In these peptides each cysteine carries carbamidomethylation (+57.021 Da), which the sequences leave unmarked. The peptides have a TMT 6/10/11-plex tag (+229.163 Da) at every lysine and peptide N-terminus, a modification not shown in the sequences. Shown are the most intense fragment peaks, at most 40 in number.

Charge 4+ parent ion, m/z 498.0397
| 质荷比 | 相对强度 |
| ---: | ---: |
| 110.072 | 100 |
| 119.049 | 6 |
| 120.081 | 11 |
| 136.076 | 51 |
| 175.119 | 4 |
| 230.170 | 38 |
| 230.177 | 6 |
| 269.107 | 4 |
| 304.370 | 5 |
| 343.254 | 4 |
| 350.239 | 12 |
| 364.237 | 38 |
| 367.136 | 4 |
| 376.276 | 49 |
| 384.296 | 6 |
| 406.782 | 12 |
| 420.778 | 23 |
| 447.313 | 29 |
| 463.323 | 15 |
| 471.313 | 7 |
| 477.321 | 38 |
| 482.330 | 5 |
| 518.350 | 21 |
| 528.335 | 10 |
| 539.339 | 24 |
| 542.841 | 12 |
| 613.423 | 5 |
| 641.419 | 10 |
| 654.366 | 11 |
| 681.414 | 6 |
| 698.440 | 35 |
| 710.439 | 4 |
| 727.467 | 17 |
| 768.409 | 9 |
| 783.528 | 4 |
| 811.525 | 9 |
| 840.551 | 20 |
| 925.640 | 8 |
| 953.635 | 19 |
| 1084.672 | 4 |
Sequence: RLVELLMHNDYK
Match confidence: 98%
PTMs: only the fixed ones | Elemental formula: C84[13C]8H151N21[15N]2O23S | Calculated monoisotopic mass: 1988.1283 Da | Precursor error: +0.7 ppm | Cleavages seen: 8 of 11 | Neutral mass: 1988.130 Da
Annotation: 110.07 -> immonium H, 136.08 -> immonium Y, 230.17 -> cleaved tag, 269.11 -> internal-MH, 364.24 -> b4++, 367.14 -> internal-HND, 376.28 -> y1, 420.78 -> b5++, 477.32 -> b6++, 482.33 -> b2-NH3, 539.34 -> y2, 542.84 -> b7++, 654.37 -> y3, 710.44 -> b4-NH3, 727.47 -> b4, 768.41 -> y4, 840.55 -> b5, 925.64 -> a6, 953.64 -> b6, 1084.67 -> b7

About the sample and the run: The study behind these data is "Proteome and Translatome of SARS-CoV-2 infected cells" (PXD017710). The sample analysed here came from Homo sapiens. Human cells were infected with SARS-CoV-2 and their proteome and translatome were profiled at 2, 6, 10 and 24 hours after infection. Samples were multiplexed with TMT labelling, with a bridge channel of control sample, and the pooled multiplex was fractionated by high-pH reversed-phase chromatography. Peptides were produced with trypsin as the protease. Which instrument and fragmentation? Q Exactive HF and HCD.